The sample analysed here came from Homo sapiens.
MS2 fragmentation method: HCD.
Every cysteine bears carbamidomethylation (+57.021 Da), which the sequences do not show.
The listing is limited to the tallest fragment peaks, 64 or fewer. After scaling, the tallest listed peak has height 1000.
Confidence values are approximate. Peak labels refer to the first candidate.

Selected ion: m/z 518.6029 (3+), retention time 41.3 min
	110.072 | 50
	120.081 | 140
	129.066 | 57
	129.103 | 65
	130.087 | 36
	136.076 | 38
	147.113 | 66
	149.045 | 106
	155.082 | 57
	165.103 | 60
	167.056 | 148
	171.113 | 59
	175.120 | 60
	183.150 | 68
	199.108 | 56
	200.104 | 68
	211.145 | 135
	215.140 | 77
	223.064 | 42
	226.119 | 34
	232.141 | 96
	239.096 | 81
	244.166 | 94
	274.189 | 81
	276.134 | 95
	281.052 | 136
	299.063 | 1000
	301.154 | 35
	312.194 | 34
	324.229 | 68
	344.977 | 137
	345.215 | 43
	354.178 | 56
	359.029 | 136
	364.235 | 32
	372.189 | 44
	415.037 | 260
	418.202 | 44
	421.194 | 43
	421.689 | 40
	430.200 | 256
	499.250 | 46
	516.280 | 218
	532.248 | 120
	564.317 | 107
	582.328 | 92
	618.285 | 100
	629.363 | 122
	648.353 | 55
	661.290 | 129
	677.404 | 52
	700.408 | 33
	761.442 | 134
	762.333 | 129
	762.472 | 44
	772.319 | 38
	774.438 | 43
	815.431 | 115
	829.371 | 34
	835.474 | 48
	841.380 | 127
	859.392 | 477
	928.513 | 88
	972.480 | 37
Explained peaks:
175.12,y(1)
232.14,y(2)
418.20,y(4)
532.25,y(5)
661.29,y(6)
762.33,y(7)
859.39,y(8)
430.20,y(8)^2+
972.48,y(9)
129.07,b(2)
200.10,b(3)
372.19,b(5)
582.33,b(7)
841.38,y(8)-H2O
421.19,y(8)-H2O^2+
421.69,y(8)-NH3^2+
354.18,b(5)-H2O
564.32,b(7)-H2O
677.40,b(8)-H2O
312.19,internal TPL
324.23,internal PLL
Leading candidate: AGAATPLLPTENGEGR
Posterior probability: 0.99
Alternatives: nothing close
Modifications: none
Formula: C65H108N20O24
Calculated monoisotopic mass: 1552.7845 Da
Precursor mass error: +1.5 ppm
Bond coverage: 11 of 15
Observed mass: 1552.787 Da